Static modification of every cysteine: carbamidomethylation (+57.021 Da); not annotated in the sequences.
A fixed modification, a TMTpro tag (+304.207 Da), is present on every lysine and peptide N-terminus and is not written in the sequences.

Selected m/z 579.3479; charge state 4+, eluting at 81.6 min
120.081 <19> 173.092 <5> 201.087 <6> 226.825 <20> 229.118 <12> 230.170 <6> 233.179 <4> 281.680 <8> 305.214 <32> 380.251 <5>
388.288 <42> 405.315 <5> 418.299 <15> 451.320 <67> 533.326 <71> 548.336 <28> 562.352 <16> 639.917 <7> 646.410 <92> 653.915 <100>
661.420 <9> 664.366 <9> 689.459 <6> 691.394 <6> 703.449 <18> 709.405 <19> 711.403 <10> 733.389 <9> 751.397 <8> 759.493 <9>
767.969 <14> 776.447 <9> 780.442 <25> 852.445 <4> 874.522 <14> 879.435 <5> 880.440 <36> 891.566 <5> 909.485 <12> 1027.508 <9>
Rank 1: IDLLDKVEAEEK - 0.99
PTMs: only the fixed ones
Peak annotations: EA-28 internal 173.092 | EA internal 201.087 | DL internal 229.118 | y2-18^2 281.680 | tag ion 305.214 | b1 418.299 | y1 451.320 | b2 533.326 | DK internal 548.336 | y2-18 562.352 | b3 646.410 | b6^2 653.915 | LDK internal 661.420 | y3-18 691.394 | b7^2 703.449 | y3 709.405 | b4 759.493 | b8^2 767.969 | DKVE internal 776.447 | y4 780.442 | b5 874.522 | y5 909.485
Probably co-isolated: IDMSEFMEK (3+), giving b3 664.366 | y3 711.403 | b4 751.397 | b5 880.440 | b6 1027.508

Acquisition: The peptides come from proteins digested with trypsin. Which instrument? Orbitrap Fusion Lumos.